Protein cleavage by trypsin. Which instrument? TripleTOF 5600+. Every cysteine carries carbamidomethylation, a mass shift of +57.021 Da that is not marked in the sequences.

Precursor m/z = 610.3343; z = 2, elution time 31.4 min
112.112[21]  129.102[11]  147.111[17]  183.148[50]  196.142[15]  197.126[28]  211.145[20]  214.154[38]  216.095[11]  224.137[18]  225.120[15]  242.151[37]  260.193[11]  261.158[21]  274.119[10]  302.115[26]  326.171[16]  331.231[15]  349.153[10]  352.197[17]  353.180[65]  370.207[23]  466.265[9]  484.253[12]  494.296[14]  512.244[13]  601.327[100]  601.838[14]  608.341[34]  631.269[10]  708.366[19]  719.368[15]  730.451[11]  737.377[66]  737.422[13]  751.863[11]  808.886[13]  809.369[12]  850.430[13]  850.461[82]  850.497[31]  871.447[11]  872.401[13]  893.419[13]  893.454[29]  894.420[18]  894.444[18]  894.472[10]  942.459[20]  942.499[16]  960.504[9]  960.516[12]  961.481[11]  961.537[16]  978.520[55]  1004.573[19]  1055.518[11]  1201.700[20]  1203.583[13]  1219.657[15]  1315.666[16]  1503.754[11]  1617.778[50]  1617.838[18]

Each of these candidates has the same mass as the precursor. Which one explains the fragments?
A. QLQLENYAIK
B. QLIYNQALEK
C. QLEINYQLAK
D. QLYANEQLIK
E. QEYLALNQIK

Answer: A
Matched b and y ions: 10 for A, 3 for B, 4 for C, 4 for D and 2 for E.

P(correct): 99%
Labelled peaks:
147.111 y1
260.193 y2
331.231 y3
494.296 y4
608.341 y5
737.377 y6
850.461 y7
978.520 y8
242.151 b2
370.207 b3
129.102 y1-H2O
719.368 y6-H2O
960.516 y8-H2O
961.481 y8-NH3
224.137 b2-H2O
225.120 b2-NH3
352.197 b3-H2O
353.180 b3-NH3
466.265 b4-NH3
708.366 b6-H2O
872.401 b7-NH3
942.459 b8-H2O
214.154 a2
601.327 prec-H2O(2+)
1219.657 prec